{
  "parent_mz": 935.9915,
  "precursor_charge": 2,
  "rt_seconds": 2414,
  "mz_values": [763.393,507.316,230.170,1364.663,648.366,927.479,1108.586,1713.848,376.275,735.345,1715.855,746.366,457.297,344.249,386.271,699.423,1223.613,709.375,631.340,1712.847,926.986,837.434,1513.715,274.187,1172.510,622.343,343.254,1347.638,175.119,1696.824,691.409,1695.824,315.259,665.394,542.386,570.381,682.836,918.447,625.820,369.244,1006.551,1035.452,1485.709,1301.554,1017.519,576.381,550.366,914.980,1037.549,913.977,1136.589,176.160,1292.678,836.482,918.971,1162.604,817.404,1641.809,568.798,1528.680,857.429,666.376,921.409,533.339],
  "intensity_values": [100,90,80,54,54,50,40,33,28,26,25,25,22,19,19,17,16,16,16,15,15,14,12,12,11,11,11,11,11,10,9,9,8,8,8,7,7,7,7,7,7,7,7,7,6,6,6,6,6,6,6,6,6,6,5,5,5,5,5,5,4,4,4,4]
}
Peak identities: y1 at 376.275 | y2 at 507.316 | y3 at 622.343 | y4 at 709.375 | y5 at 837.434 | y7 at 1037.549 | y8 at 1108.586 | y9 at 1223.613 | y11 at 1485.709 | b1 at 386.271 | b2 at 533.339 | b3 at 648.366 | b4 at 763.393 | b8 at 1162.604 | b10 at 1364.663 | b10 2+ at 682.836 | b3-NH3 at 631.340 | b4-NH3 at 746.366 | b5-NH3 at 817.404 | b6-NH3 at 918.447 | b7-NH3 at 1017.519 | b10-NH3 at 1347.638 | prec-H2O 2+ at 926.986 | prec-NH3 2+ at 927.479 | tag ion at 230.170
Best match: [+229.1629]-RFDDATVQSDMK[+229.1629] (confident)
Modifications: a TMT 6/10/11-plex tag on the N-terminus and a TMT 6/10/11-plex tag on K12
Chemical formula: C74[13C]8H133N19[15N]2O26S
Share of listed intensity explained: 64%
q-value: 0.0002

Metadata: The sample under study is from Drosophila melanogaster. Proteins were cut into peptides with trypsin. Run on Orbitrap Fusion, fragmented with HCD.